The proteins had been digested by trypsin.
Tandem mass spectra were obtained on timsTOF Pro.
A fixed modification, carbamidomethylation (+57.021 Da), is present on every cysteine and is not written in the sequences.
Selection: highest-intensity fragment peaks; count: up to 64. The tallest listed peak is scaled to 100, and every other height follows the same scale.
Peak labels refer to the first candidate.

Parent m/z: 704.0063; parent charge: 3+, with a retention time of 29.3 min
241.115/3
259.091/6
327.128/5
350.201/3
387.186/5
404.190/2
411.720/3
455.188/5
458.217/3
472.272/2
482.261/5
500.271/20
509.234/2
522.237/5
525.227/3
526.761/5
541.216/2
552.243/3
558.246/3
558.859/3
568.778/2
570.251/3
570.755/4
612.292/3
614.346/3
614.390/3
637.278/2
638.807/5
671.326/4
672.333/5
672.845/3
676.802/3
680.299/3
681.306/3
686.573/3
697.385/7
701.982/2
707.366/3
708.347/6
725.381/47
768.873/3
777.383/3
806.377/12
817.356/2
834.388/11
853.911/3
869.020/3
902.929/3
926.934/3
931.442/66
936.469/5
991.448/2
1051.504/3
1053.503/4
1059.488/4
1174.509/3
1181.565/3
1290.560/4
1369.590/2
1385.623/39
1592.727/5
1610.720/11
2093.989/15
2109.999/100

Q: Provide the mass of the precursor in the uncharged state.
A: Mass (neutral) 2108.997 Da, computed as (m/z − 1.00728) × 3.

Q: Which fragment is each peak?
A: 558.246 = y4, 671.326 = y5, 834.388 = y6, 931.442 = y7, 1059.488 = y8, 1174.509 = y9, 1385.623 = y11, 1610.720 = y13, 926.934 = y15 2+, 991.448 = y16 2+, 387.186 = b3, 500.271 = b4, 725.381 = b6, 411.720 = b7 2+, 936.469 = b8, 1051.504 = b9, 638.807 = b11 2+, 541.216 = y4-NH3, 817.356 = y6-NH3, 1592.727 = y13-H2O, 853.911 = y14-NH3 2+, 241.115 = b2-NH3, 482.261 = b4-H2O, 707.366 = b6-H2O, 708.347 = b6-NH3, 472.272 = a4, 697.385 = a6, 2109.999 = prec, 259.091 = internal EE, 327.128 = internal PND, 455.188 = internal QPND, 680.299 = internal PQPNDQ

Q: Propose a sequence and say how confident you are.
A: KEELPQPNDQPYINHCK
Reliability: 99%